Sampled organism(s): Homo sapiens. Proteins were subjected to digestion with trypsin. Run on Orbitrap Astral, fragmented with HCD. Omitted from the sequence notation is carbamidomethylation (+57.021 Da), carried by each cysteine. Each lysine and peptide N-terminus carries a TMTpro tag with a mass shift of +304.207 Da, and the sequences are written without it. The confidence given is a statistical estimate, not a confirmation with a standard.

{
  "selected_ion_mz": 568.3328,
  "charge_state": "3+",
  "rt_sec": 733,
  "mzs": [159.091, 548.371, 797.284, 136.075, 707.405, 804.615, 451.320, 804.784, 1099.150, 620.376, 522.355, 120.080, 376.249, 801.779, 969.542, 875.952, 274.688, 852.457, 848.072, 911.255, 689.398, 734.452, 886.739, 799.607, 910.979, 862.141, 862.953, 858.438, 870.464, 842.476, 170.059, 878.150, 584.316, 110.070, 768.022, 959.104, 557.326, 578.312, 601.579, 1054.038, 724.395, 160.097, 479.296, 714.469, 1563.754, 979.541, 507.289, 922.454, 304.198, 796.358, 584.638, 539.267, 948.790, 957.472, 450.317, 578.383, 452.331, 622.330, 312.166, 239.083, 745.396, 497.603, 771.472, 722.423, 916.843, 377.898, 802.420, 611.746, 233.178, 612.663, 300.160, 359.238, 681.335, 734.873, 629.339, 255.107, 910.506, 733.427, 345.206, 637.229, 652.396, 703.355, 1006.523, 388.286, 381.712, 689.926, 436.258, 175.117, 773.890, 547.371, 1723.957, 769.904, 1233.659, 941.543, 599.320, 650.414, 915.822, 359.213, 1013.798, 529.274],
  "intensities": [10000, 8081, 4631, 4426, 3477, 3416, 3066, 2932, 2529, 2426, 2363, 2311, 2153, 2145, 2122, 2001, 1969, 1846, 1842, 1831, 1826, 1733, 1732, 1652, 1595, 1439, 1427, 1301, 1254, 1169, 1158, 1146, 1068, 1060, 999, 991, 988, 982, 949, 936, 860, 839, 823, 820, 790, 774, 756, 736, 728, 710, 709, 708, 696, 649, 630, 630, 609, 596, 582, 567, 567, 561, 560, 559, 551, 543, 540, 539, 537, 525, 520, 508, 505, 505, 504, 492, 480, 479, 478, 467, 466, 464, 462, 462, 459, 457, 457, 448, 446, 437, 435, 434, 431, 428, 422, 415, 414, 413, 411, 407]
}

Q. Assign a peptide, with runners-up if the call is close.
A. AMLSYVWPK
How sure: 99%

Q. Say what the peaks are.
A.
  136.075 Y immonium
  159.091 W immonium
  274.688 y2++
  359.213 y3-NH3++
  376.249 b1
  451.320 y1
  479.296 a2
  507.289 b2
  548.371 y2
  620.376 b3
  689.398 b4-H2O
  707.405 b4
  734.452 y3
  842.476 a5
  852.457 b5-H2O
  870.464 b5
  941.543 a6
  969.542 b6
  979.541 y5-NH3

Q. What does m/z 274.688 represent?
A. m/z 274.688 is assigned as y2++, that is, the last 2 residues (PK), charge 2+.

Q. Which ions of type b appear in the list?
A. b1, b2, b3, b4, b5 and b6.

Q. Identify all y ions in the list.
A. y1, y2 and y3.